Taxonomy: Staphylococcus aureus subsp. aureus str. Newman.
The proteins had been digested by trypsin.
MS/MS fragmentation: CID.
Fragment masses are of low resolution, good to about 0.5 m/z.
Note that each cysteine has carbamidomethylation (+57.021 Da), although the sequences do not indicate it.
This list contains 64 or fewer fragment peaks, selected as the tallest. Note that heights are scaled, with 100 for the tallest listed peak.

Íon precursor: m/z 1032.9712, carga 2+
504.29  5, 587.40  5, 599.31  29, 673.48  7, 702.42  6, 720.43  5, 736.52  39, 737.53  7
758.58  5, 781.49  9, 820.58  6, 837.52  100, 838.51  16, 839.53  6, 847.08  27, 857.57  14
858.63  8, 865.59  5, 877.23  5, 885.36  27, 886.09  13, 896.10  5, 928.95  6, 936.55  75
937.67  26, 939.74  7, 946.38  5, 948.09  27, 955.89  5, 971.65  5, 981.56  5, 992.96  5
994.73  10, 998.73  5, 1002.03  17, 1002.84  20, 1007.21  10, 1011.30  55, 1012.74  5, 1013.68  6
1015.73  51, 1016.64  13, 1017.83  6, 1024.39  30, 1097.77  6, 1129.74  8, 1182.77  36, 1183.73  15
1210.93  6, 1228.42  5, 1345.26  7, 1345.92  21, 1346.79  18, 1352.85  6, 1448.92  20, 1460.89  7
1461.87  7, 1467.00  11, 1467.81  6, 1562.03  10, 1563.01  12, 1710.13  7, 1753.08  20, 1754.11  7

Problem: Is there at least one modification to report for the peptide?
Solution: Yes, it bears a heavy SILAC label on R18.

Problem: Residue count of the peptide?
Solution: The peptide has 18 residues.

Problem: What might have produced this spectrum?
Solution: GISDMTDYFVVTHGNNER[+10.0083]
Confidence in the match: confident
Lower-ranked matches: -

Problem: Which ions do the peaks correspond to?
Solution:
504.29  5 b5, 587.40  5 b6-H2O, 599.31  29 y5, 673.48  7 y11^2, 702.42  6 b7-H2O, 720.43  5 b7, 736.52  39 y6, 737.53  7 y6 M+1
758.58  5 none, 781.49  9 y13^2, 820.58  6 y7-NH3, 837.52  100 y7, 838.51  16 y7 M+1, 839.53  6 none, 847.08  27 y14^2, 857.57  14 none
858.63  8 none, 865.59  5 b8-H2O, 877.23  5 none, 885.36  27 none, 886.09  13 none, 896.10  5 none, 928.95  6 none, 936.55  75 y8
937.67  26 y8 M+1, 939.74  7 none, 946.38  5 none, 948.09  27 y16^2, 955.89  5 none, 971.65  5 none, 981.56  5 none, 992.96  5 none
994.73  10 none, 998.73  5 none, 1002.03  17 none, 1002.84  20 none, 1007.21  10 none, 1011.30  55 none, 1012.74  5 b9-H2O, 1013.68  6 none
1015.73  51 none, 1016.64  13 none, 1017.83  6 none, 1024.39  30 p-H2O^2, 1097.77  6 none, 1129.74  8 b10, 1182.77  36 y10, 1183.73  15 y10 M+1
1210.93  6 none, 1228.42  5 none, 1345.26  7 none, 1345.92  21 y11, 1346.79  18 y11 M+1, 1352.85  6 none, 1448.92  20 b13-H2O, 1460.89  7 y12
1461.87  7 y12 M+1, 1467.00  11 b13, 1467.81  6 b13 M+1, 1562.03  10 y13, 1563.01  12 none, 1710.13  7 none, 1753.08  20 none, 1754.11  7 none

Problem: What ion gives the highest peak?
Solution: The ion y7 accounts for m/z 837.52: the last 7 residues (THGNNER), charge 1+.

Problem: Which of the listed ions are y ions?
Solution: y5, y6, y7, y8, y10, y11, y12, y13, y14 and y16.

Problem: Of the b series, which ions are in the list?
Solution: b5, b7, b10 and b13.

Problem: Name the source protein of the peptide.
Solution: Ribosomal silencing factor RsfS (rsfS, A0A0H3K8T6), residues 29 to 46.